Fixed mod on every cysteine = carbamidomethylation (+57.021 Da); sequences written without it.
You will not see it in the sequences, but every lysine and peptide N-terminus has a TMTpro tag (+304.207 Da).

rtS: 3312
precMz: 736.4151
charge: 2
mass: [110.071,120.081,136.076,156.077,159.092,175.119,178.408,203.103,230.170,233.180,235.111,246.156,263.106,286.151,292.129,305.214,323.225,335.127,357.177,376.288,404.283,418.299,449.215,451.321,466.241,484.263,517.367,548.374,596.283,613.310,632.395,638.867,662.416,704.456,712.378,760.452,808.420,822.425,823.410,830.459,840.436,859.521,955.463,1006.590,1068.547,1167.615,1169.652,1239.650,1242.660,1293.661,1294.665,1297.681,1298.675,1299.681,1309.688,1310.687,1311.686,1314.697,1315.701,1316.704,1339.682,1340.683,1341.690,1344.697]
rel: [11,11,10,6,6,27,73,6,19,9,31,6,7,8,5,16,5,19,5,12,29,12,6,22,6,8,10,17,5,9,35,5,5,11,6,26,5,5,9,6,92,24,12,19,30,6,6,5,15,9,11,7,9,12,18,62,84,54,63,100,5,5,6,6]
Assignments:
175.12,y1
466.24,y3
613.31,y4
712.38,y5
840.44,y6
955.46,y7
1068.55,y8
404.28,b1
517.37,b2
632.40,b3
760.45,b4
859.52,b5
1006.59,b6
1169.65,b7
286.15,y2-NH3
449.22,y3-NH3
596.28,y4-NH3
823.41,y6-NH3
376.29,a1
357.18,internal LDQ
120.08,immonium F
136.08,immonium Y
305.21,cleaved tag
Peptide candidates:
1. VLDQVFYQR (prob. 0.99)
Elemental formula: C62[13C]7H107N15[15N]2O18; Monoisotopic mass: 1470.8156 Da; Error: +0.1 ppm; Intensity explained: 35%; Bonds covered: 8 of 8; Protein match: Rho guanine nucleotide exchange factor 12 (ARHGEF12, Q9NZN5); Location: 808-816; Taxon: Homo sapiens; Observed mass: 1470.816 Da; Stretches of unproven order: none

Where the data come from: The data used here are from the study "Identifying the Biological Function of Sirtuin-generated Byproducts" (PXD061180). Sample origin: Homo sapiens. Experimental condition: strain: HCT116; material: cell lysate; extract: soluble fraction after 48-58 °C heat gradient; multiplexed treatments: water control, O-acetyl-ADP-ribose, ADP-ribose, nicotinamide, NAD, AMP (1 mM each). Proteins were proteolysed with trypsin. MS/MS on Orbitrap Fusion Lumos, fragmentation by HCD.